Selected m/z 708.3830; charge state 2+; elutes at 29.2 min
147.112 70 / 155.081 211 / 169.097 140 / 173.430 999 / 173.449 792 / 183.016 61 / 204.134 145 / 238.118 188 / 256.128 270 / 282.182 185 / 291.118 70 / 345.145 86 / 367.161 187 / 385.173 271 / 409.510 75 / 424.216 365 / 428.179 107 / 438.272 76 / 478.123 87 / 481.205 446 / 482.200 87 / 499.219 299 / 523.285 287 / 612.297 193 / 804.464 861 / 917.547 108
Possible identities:
  [+26.0157]-AGTENIPAIVGYGK (confidence 85%)
Modifications: an acetaldehyde adduct on the N-terminus | Precursor error: +4.1 ppm | Intensity explained: 65% | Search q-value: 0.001 | Measured neutral mass: 1414.751 Da | Order not shown by the fragments: A1-G2, P7-I9, G11-Y12
Marked peaks:
147.11  y1
155.08  b2
169.10  int. PA
204.13  y2
238.12  b3-H2O
256.13  b3
282.18  int. IPA
367.16  b4-H2O
385.17  b4
424.22  y4
438.27  int. PAIVG
481.21  b5-H2O
499.22  b5
523.29  y5
612.30  b6
804.46  y8
917.55  y9

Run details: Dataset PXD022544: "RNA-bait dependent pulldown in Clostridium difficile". The origin of the sample is Clostridioides difficile 630. The sample: strain: 630; material: cell lysate; extract: RNA-bait pull-down eluate (streptavidin beads). The protein sample was treated with trypsin for digestion. For these measurements the instrument was Orbitrap Fusion and fragmentation was done by HCD.